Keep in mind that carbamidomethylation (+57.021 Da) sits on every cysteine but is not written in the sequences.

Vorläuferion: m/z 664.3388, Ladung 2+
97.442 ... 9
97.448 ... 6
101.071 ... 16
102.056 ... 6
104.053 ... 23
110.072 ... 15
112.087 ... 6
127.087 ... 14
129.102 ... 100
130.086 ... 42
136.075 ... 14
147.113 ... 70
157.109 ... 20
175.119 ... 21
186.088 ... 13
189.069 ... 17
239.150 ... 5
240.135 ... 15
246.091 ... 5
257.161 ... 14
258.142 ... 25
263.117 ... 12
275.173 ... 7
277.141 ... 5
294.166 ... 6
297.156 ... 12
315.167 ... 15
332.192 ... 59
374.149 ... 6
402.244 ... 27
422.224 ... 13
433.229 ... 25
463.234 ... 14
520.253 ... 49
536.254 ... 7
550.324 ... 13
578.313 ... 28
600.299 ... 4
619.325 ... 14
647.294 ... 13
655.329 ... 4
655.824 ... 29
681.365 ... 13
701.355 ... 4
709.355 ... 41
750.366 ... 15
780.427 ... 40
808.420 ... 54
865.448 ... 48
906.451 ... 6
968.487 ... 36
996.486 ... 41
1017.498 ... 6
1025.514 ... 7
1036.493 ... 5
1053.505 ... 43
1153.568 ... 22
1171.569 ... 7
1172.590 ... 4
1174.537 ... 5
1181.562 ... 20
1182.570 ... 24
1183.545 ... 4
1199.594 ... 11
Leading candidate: RHQGVMVGMGQK 99%
Modified residues: none
Bonds covered: 10 of 11
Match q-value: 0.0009
Neutral mass: 1326.663 Da
Specificity: one end was not made by the enzyme
Annotation: {"147.113": "y1", "275.173": "y2", "332.192": "y3", "463.234": "y4", "520.253": "y5", "619.325": "y6", "750.366": "y7", "906.451": "y9", "1171.569": "y11", "294.166": "b2", "422.224": "b3", "578.313": "b5", "709.355": "b6", "808.420": "b7", "865.448": "b8", "433.229": "b8^2", "996.486": "b9", "1053.505": "b10", "1181.562": "b11", "129.102": "y1-H2O", "130.086": "y1-NH3", "257.161": "y2-H2O", "258.142": "y2-NH3", "315.167": "y3-NH3", "1017.498": "y10-NH3", "277.141": "b2-NH3", "1036.493": "b10-NH3", "550.324": "a5", "681.365": "a6", "780.427": "a7", "968.487": "a9", "1025.514": "a10", "1153.568": "a11", "655.329": "prec-H2O^2", "655.824": "prec-NH3^2", "186.088": "int QG", "189.069": "int GM", "246.091": "int GMG", "374.149": "int GMGQ", "101.071": "imm Q", "104.053": "imm M", "110.072": "imm H", "112.087": "imm R-NH3", "1182.570": "b11 M+1"}

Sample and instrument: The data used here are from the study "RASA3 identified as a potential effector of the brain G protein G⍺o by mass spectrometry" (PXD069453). The specimen is from Mus musculus. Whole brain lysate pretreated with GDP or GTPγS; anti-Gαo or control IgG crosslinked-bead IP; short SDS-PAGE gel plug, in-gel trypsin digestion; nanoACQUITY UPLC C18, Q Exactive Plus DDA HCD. The sample: material: whole brain lysate immunoprecipitate; treatment: anti-Gαo IP, GDP; dose: 100 µM nucleotide; extract: gel plug in-gel tryptic digest. Proteins were digested with trypsin. Measured on Q Exactive Plus (HCD).